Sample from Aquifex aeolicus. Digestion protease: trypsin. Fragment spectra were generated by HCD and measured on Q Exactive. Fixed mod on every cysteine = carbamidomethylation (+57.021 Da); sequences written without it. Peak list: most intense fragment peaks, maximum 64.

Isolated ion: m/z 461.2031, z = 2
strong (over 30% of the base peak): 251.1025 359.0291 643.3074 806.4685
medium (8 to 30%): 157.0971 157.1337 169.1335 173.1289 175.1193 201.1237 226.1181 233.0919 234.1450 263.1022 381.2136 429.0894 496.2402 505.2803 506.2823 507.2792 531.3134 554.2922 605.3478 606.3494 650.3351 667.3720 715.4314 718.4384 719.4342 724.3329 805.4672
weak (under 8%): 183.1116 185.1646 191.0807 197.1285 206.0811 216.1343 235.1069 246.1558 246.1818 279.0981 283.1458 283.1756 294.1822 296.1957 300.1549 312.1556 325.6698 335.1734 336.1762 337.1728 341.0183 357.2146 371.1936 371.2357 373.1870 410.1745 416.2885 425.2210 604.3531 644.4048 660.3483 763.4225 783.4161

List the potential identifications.
DYFDFSK
Chance of being right: 0.98
Other candidates: nothing close

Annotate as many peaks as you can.
y2-H2O = 216.13 | y2 = 234.15 | a2 = 251.10 | b2 = 279.10 | y3 = 381.21 | int(FDF) = 410.17 | y4 = 496.24 | y5 = 643.31

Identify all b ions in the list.
b2.

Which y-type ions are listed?
y2, y3, y4 and y5.

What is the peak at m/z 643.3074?
Peak at m/z 643.3074, assigned y5: the last 5 residues (FDFSK), charge 1+.

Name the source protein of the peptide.
Uncharacterized protein (aq_809, O66992), residues 90 to 96.